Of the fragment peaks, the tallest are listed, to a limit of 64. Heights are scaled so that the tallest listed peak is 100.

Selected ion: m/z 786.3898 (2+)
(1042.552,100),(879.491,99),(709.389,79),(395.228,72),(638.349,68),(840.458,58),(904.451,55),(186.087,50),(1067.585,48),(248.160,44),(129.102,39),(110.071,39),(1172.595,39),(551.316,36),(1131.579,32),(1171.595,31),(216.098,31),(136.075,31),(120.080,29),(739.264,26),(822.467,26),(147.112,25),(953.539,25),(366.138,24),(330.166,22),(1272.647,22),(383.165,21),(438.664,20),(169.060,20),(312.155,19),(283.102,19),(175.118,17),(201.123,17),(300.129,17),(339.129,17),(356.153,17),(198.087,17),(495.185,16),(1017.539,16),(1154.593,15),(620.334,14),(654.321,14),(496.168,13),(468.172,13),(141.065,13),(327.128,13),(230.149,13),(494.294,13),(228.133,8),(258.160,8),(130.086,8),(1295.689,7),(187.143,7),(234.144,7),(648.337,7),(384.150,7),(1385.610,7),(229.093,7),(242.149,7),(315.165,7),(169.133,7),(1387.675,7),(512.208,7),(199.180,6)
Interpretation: ANNTEYGLASGVFTK
Conf.: 99%
Also possible: nothing close
Modifications: none | Elemental formula: C69H106N18O24 | Calculated mass: 1570.7627 Da | Explained intensity: 62% | Bond coverage: 13 of 14 | From protein: 10-formyltetrahydrofolate dehydrogenase (MEDL_29283, A0A8S3S4L6) | Location: 757-771 | Species: Mytilus edulis | Observed mass: 1570.765 Da | Order not shown by the fragments: A1-N2
Marked peaks:
- 1042.552: y10
- 879.491: y9
- 709.389: y7
- 395.228: y3
- 638.349: y6
- 186.087: b2
- 248.160: y2
- 129.102: y1-H2O
- 1172.595: y11 isotope
- 551.316: y5
- 1171.595: y11
- 216.098: int(NT)
- 136.075: immonium Y
- 120.080: immonium F
- 822.467: y8
- 147.112: y1
- 1272.647: y12
- 383.165: b4-H2O
- 169.060: b2-NH3
- 283.102: b3-NH3
- 300.129: b3
- 198.087: int(NT-H2O)
- 620.334: y6-H2O
- 230.149: y2-H2O
- 494.294: y4
- 130.086: y1-NH3
- 384.150: b4-NH3
- 229.093: int(NN)
- 242.149: int(GLA)
- 315.165: int(ASGV)
- 512.208: b5-H2O

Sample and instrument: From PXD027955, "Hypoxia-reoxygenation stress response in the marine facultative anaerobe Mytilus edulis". The sample was obtained from Mytilus edulis. Conditions of this sample: material: digestive gland mitochondria; extract: phosphoprotein enrichment; treatment: hypoxia-reoxygenation (10 min anoxia, 15 min reoxygenation). Proteins were subjected to digestion with trypsin. Run on Q Exactive.